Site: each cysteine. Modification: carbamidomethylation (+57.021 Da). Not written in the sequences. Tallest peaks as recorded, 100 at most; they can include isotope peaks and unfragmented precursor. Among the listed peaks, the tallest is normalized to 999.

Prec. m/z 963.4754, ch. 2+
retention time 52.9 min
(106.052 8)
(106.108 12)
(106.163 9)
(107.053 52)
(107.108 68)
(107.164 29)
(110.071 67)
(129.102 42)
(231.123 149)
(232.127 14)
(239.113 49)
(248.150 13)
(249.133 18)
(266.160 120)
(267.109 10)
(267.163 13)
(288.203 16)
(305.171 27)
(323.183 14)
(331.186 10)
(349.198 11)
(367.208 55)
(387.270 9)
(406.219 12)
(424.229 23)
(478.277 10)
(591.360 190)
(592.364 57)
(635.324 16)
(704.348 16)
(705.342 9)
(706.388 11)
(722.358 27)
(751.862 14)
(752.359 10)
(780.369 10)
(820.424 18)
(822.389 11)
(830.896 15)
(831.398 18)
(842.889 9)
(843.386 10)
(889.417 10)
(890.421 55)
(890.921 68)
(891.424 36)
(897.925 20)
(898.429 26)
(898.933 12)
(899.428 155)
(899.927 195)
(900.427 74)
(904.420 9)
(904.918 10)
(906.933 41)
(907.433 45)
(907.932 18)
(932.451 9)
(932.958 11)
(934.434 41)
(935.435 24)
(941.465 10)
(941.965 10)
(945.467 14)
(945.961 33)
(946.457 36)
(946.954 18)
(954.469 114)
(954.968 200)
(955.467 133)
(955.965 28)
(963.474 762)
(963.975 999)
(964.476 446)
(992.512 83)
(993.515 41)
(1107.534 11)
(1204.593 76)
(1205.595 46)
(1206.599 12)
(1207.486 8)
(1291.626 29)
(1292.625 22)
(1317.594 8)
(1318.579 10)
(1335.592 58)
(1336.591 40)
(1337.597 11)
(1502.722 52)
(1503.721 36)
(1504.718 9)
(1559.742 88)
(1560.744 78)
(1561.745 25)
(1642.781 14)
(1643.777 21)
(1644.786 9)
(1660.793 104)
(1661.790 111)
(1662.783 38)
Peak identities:
y2: 288.203
y3: 387.270
y5: 591.360
y6: 706.388
y7: 820.424
y9: 992.512
y10: 1107.534
y11: 1204.593
y12: 1291.626
y14: 1502.722
y14^2+: 751.862
y15: 1559.742
y15^2+: 780.369
y16: 1660.793
y16^2+: 830.896
y17^2+: 899.428
b2: 266.160
b3: 367.208
b4: 424.229
b6: 635.324
b7: 722.358
b9: 934.434
b13: 1335.592
b17^2+: 897.925
y16-18: 1642.781
y16-17: 1643.777
y16-17^2+: 822.389
y17-18^2+: 890.421
y17-17^2+: 890.921
b2-18: 248.150
b2-17: 249.133
b3-18: 349.198
b4-18: 406.219
b7-18: 704.348
b17-17^2+: 889.417
prec-18^2+: 954.469
prec-17^2+: 954.968
prec^2+: 963.474
HT internal: 239.113
imm. H: 110.071
b2 13C: 267.163
y5 13C: 592.364
y14^2+ 13C: 752.359
y16^2+ 13C: 831.398
y17-17^2+ 13C: 891.424
b17^2+ 13C: 898.429
b17^2+ 13C2: 898.933
y17^2+ 13C: 899.927
y17^2+ 13C2: 900.427
b9 13C: 935.435
prec-17^2+ 13C: 955.467
prec-17^2+ 13C2: 955.965
prec^2+ 13C: 963.975
prec^2+ 13C2: 964.476
y9 13C: 993.515
y11 13C: 1205.595
y11 13C2: 1206.599
y12 13C: 1292.625
b13 13C: 1336.591
b13 13C2: 1337.597
y14 13C: 1503.721
y14 13C2: 1504.718
y15 13C: 1560.744
y15 13C2: 1561.745
y16-17 13C: 1644.786
y16 13C: 1661.790
y16 13C2: 1662.783
Peptide: KHTGPNSPDTANDGFVRL
How sure: confident, 99%
Modifications: none | Formula: C82H128N26O28 | Precursor mass error: -1.5 ppm | Bonds covered: 14 of 17 | Residues the ladder does not order: P5-N6, T10-A11, G14-F15

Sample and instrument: The sample was sourced from Homo sapiens. Sample conditions: material: prefrontal cortex, sarkosyl-insoluble filament extract; clinical group: FTLD-TDP type C; extract: sarkosyl-insoluble, chymotrypsin digest; fraction: 2. Digestion enzyme: chymotrypsin. For these measurements the instrument was Q Exactive Plus and fragmentation was done by HCD.